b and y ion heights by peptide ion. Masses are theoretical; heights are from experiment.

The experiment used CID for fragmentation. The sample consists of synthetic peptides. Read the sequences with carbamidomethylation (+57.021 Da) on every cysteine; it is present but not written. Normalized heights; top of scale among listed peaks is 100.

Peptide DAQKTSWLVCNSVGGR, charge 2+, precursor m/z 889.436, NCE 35
{1335.647, 100%} <y12>
{848.404, 86%} <y8>
{749.336, 85%} <y7>
{1234.600, 71%} <y11>
{831.923, 63%} <y15(2+)>
{961.488, 59%} <y9>
{732.375, 54%} <y13(2+)>
{1147.568, 51%} <y10>
{1029.536, 29%} <b9>
{796.404, 20%} <y14(2+)>
{930.468, 18%} <b8>
{817.384, 15%} <b7>
{589.305, 13%} <y6>
{544.273, 12%} <b5>
{631.305, 10%} <b6>
{1463.742, 10%} <y13>
{475.262, 9%} <y5>
{1303.610, 9%} <b11>
{1489.710, 8%} <b13>
{315.130, 7%} <b3>
{1189.567, 7%} <b10>
{289.162, 6%} <y3>
{443.225, 6%} <b4>
{802.380, 6%} <b15(2+)>
{595.287, 5%} <b10(2+)>
{388.230, 4%} <y4>
{617.803, 4%} <y11(2+)>
{773.870, 4%} <b14(2+)>
{668.327, 3%} <y12(2+)>
{1390.642, 3%} <b12>
{1546.732, 3%} <b14>
{515.272, 2%} <b9(2+)>
{745.359, 2%} <b13(2+)>
{1603.753, 2%} <b15>

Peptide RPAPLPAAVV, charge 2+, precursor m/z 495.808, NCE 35
{437.269, 100%} <b9(2+)>
{387.735, 31%} <b8(2+)>
{774.462, 20%} <b8>
{873.531, 5%} <b9>
{456.282, 4%} <y5>
{535.335, 4%} <b5>
{217.155, 3%} <y2>
{703.425, 2%} <b7>
{352.216, 1%} <b7(2+)>

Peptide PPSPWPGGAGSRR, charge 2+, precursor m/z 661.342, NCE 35
{564.289, 100%} <y11(2+)>
{1147.564, 66%} <b12>
{612.815, 54%} <y12(2+)>
{520.773, 25%} <y10(2+)>
{757.406, 20%} <y8>
{603.332, 14%} <y6>
{546.311, 12%} <y5>
{574.286, 12%} <b12(2+)>
{565.277, 11%} <b5>
{282.145, 9%} <b3>
{379.198, 7%} <b4>
{331.220, 5%} <y2>
{472.246, 5%} <y9(2+)>
{475.274, 5%} <y4>
{991.463, 5%} <b11>
{1040.538, 5%} <y10>
{847.410, 4%} <b9>
{1127.570, 4%} <y11>
{776.373, 2%} <b8>
{904.431, 2%} <b10>

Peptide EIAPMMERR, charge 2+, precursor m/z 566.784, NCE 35
{502.262, 100%} <y8(2+)>
{410.202, 81%} <y6(2+)>
{802.347, 69%} <b7>
{331.220, 61%} <y2>
{445.720, 54%} <y7(2+)>
{958.448, 24%} <b8>
{819.396, 22%} <y6>
{175.119, 16%} <y1>
{890.434, 13%} <y7>
{314.171, 10%} <b3>
{243.134, 8%} <b2>
{296.155, 8%} <y4(2+)>
{673.305, 6%} <b6>
{460.263, 4%} <y3>
{542.264, 4%} <b5>
{591.303, 4%} <y4>
{722.344, 3%} <y5>
{1003.518, 3%} <y8>
{479.728, 1%} <b8(2+)>

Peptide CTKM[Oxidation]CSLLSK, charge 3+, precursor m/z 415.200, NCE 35
{347.229, 100%} <y3>
{460.313, 86%} <y4>
{491.757, 69%} <y8(2+)>
{537.216, 45%} <b4>
{392.643, 41%} <b6(2+)>
{547.345, 38%} <y5>
{234.145, 31%} <y2>
{542.280, 31%} <y9(2+)>
{390.181, 28%} <b3>
{349.127, 14%} <b5(2+)>
{449.185, 14%} <b7(2+)>
{147.113, 10%} <y1>
{262.086, 10%} <b2>
{269.112, 10%} <b4(2+)>
{549.243, 10%} <b9(2+)>
{354.191, 7%} <y6(2+)>
{427.709, 7%} <y7(2+)>
{505.727, 7%} <b8(2+)>
{707.376, 7%} <y6>
{230.660, 3%} <y4(2+)>
{784.279, 3%} <b6>